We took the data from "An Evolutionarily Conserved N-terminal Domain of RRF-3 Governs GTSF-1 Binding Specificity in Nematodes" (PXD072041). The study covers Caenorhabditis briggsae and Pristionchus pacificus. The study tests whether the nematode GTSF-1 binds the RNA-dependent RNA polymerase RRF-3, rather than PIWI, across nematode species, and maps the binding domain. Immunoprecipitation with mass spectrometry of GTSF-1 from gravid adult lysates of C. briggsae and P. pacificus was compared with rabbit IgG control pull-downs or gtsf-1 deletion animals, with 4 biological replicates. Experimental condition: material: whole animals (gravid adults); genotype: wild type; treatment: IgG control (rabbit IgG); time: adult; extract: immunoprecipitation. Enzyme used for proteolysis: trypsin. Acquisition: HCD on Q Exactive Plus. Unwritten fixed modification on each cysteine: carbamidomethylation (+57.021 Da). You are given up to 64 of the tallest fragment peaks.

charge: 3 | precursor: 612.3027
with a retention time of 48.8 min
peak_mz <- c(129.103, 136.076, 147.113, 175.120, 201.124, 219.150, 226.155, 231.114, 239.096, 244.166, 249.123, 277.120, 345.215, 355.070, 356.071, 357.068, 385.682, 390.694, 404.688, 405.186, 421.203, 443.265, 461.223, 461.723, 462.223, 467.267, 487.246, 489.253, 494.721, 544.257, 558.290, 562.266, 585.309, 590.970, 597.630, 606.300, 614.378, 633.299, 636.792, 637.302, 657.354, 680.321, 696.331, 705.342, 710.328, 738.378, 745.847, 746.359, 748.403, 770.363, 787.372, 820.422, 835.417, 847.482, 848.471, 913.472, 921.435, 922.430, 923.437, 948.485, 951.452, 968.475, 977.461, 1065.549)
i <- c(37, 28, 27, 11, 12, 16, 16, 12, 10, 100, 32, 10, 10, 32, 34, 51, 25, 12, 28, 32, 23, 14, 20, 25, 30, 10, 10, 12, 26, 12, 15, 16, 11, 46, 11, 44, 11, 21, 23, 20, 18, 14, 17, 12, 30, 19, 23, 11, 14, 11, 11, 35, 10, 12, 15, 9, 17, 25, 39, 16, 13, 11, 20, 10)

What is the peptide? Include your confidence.
RFEEAHAM[Oxidation]VGQFATPK (0.99)

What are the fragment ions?
y1-H2O at 129.103 | y1 at 147.113 | y2-H2O at 226.155 | y2 at 244.166 | y3 at 345.215 | b6^2+ at 385.682 | b7^2+ at 421.203 | b8^2+ at 494.721 | b9^2+ at 544.257 | b4 at 562.266 | prec-CH4SO^3+ at 590.970 | prec-H2O^3+ at 606.300 | b5 at 633.299 | b11^2+ at 636.792 | b12^2+ at 710.328 | b13^2+ at 745.847 | y7 at 748.403 | b6 at 770.363 | b14-H2O^2+ at 787.372 | y8 at 847.482 | y9-NH3 at 977.461 | y10 at 1065.549